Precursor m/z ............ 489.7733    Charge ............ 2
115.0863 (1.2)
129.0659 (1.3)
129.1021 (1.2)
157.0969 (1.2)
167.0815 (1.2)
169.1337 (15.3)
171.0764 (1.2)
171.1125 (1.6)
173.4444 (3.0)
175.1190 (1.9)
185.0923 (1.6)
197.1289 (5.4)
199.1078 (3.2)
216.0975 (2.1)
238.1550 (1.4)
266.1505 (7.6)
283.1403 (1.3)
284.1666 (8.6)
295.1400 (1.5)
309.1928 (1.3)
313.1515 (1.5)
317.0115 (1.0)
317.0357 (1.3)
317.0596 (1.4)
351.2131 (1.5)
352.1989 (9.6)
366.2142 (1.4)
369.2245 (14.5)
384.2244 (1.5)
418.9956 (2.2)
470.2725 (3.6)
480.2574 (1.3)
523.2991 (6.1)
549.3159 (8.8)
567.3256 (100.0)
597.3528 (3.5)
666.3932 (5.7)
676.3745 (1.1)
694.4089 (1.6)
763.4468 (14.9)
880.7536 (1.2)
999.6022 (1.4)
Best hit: AGSPVPTPPR [99%]
Formula: C43H71N13O13
Calculated mass: 977.5294 Da
Mass error: +2.7 ppm
Intensity explained: 83%
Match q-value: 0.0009
Protein match: Bcl-2-like protein 12 (BCL2L12, Q9HB09)
Position in protein: 27-36
Species: Homo sapiens
Residues whose order the peaks leave open: A1-G2
Peak labels: 129.0659 = b2+ | 157.0969 = SP-CO internal | 167.0815 = SP-H2O internal | 169.1337 = PV-CO internal | 171.1125 = PT-CO internal | 175.1190 = y1+ | 185.0923 = SP internal | 197.1289 = PV internal | 199.1078 = PT internal | 216.0975 = b3+ | 284.1666 = y5++ | 295.1400 = b4-H2O+ | 313.1515 = b4+ | 351.2131 = y3-H2O+ | 352.1989 = y3-NH3+ | 369.2245 = y3+ | 470.2725 = y4+ | 549.3159 = y5-H2O+ | 567.3256 = y5+ | 666.3932 = y6+ | 763.4468 = y7+

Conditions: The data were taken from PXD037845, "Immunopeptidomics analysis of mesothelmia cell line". The material is from Homo sapiens. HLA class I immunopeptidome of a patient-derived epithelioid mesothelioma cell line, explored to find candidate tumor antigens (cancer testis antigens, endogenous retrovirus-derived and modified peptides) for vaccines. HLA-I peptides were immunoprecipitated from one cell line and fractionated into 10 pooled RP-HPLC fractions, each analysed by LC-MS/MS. Protease: none. Spectra from Orbitrap Fusion.